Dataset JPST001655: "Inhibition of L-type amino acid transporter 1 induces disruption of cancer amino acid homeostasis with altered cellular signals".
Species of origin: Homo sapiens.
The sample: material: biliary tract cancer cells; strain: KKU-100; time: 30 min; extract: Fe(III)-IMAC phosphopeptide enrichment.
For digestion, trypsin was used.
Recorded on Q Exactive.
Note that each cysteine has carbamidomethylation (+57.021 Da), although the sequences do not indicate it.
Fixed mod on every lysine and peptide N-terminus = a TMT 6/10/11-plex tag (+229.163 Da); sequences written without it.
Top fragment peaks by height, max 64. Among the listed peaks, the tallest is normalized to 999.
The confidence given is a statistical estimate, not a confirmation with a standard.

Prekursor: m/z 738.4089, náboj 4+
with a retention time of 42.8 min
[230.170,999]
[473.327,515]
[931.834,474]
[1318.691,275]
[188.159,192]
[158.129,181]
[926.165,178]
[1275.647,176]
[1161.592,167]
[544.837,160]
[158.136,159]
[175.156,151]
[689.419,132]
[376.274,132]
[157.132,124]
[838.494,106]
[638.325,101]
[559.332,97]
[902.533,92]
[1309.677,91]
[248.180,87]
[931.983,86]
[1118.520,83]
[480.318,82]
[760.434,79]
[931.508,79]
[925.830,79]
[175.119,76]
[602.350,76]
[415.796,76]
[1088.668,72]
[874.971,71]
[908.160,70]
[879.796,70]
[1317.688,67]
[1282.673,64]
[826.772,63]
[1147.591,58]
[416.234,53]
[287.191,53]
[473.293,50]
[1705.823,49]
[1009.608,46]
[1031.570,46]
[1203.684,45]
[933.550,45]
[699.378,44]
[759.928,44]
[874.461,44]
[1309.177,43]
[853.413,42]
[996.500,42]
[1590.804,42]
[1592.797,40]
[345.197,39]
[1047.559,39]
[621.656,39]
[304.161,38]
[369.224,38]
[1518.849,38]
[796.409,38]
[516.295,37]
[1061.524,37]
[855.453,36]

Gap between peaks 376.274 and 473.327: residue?
That is a gap of 97.053, so it matches proline (P) (residue mass 97.053).

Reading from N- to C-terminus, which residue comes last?
That is lysine (K).

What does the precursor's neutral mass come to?
Multiplying (m/z − 1.00728) by 4 gives a neutral mass of 2949.606 Da.

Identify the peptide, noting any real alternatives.
GEKEEEDKDDEEKPK
Match confidence: 99%

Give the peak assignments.
| m/z | ion |
|---|---|
| 376.274 | y1 +K |
| 473.327 | y2 +P |
| 415.796 | y3++ +K |
| 480.318 | y4++ +E |
| 1088.668 | y5 +E |
| 544.837 | y5++ |
| 1203.684 | y6 +D |
| 602.350 | y6++ |
| 838.494 | y8++ +KD |
| 559.332 | y8+++ |
| 287.191 | b1 +G |
| 416.234 | b2 +E |
| 902.533 | b4 +KE |
| 1031.570 | b5 +E |
| 516.295 | b5++ |
| 1275.647 | b7 +ED |
| 638.325 | b7++ |
| 874.461 | b9++ +KD |
| 931.983 | b10++ +D |
| 621.656 | b10+++ |
| 996.500 | b11++ +E |
| 826.772 | b13+++ +EK |
| 230.170 | tag ion |